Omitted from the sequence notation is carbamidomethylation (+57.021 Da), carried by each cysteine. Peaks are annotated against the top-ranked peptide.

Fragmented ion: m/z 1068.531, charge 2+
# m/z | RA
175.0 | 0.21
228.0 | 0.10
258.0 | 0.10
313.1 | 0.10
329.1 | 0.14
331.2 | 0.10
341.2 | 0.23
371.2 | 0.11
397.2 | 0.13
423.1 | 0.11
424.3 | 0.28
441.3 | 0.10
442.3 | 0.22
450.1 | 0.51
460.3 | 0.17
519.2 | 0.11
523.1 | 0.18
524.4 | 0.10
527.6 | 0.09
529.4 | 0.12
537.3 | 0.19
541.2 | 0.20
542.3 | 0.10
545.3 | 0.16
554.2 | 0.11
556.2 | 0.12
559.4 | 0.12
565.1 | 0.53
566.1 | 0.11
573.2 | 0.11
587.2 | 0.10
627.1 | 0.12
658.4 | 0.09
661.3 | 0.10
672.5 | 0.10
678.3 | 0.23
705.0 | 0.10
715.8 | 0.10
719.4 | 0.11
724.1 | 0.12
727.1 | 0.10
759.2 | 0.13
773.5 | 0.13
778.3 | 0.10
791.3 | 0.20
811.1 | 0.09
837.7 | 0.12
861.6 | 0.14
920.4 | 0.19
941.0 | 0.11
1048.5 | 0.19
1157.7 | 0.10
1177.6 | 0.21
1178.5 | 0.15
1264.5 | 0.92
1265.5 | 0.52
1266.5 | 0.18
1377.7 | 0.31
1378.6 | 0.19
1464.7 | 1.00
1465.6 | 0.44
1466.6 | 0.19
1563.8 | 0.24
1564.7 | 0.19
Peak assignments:
175.0	y1
442.3	b5-H2O
450.1	y3
460.3	b5
545.3	a6
565.1	y4
566.1	y4 iso1
573.2	b6
661.3	y5-NH3
672.5	b7
678.3	y5
791.3	y6
920.4	y7
1048.5	y8
1177.6	y9
1178.5	y9 iso1
1264.5	y10
1265.5	y10 iso1
1377.7	y11
1378.6	y11 iso1
1464.7	y12
1465.6	y12 iso1
1563.8	y13
1564.7	y13 iso1
Possible sequences:
* ITTGSLVSLSEQELIDCDR	0.99
Elemental formula: C88H150N24O35S
Theoretical neutral mass: 2135.0416 Da
Share of listed intensity explained: 59%

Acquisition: Sample source (organism): Solanum lycopersicum. Sample details: strain: Micro-Tom; material: fruit plastoglobules. The peptides come from proteins digested with trypsin. Spectrometer: Orbitrap Exploris 480. Fragment masses are of low resolution, good to about 0.5 m/z.